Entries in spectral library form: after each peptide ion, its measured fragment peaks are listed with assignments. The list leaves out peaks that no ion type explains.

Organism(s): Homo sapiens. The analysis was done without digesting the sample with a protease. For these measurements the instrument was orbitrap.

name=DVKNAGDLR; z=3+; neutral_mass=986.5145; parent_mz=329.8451
M/Z,Abundance,annotation
72.082,60,immonium V
84.082,36,immonium K-NH3
87.056,3,immonium N
88.040,20,a1
112.088,4,immonium R-NH3
158.093,8,y1-NH3
175.119,35,y1
187.108,58,a2
215.103,6,b2
271.178,4,y2-NH3
288.204,100,y2
325.190,3,b3-H2O
343.202,4,b3
385.219,3,y3-H2O
387.217,8,y7^2+
403.231,28,y3
439.231,4,b4-H2O
457.241,12,b4
460.252,19,y4
531.288,9,y5
628.307,2,y6-NH3
645.336,19,y6
756.405,8,y7-NH3
END
Posterior probability: 99%

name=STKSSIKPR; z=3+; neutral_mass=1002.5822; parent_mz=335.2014
M/Z,Abundance,annotation
70.066,92,immonium P
74.061,85,immonium T
84.082,79,immonium K-NH3
86.097,37,immonium L/I
112.088,11,immonium R-NH3
161.092,23,a2
175.120,58,y1
189.088,14,b2
272.172,90,y2
399.746,15,y7-NH3^2+
400.267,36,y3
473.236,10,b5-H2O
600.383,18,y5
687.417,100,y6
815.516,61,y7
916.560,42,y8
1003.596,94,precursor
END
Posterior probability: 99%

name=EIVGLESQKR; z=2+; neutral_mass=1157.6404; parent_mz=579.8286
M/Z,Abundance,annotation
84.044,2,immonium E-H2O
84.081,2,immonium K-NH3
86.097,12,immonium L/I
101.072,1,immonium Q
102.056,4,a1
129.102,4,internal VG-CO
157.097,2,internal VG
175.120,9,y1
215.139,45,a2
225.123,5,b2-H2O
243.134,25,b2
270.182,1,internal IVG
282.144,2,internal GLE-H2O
300.156,2,internal GLE
303.215,1,y2
324.192,5,b3-H2O
342.201,2,b3
371.229,2,a4
380.720,4,y6^2+
381.215,7,b4-H2O
399.225,4,b4
431.274,2,y3
515.307,1,y9^2+
518.305,17,y4
629.333,2,y5-H2O
630.323,1,y5-NH3
647.350,30,y5
760.431,11,y6
800.433,3,y7-NH3
817.454,100,y7
899.489,1,y8-NH3
916.522,96,y8
END
Posterior probability: 99%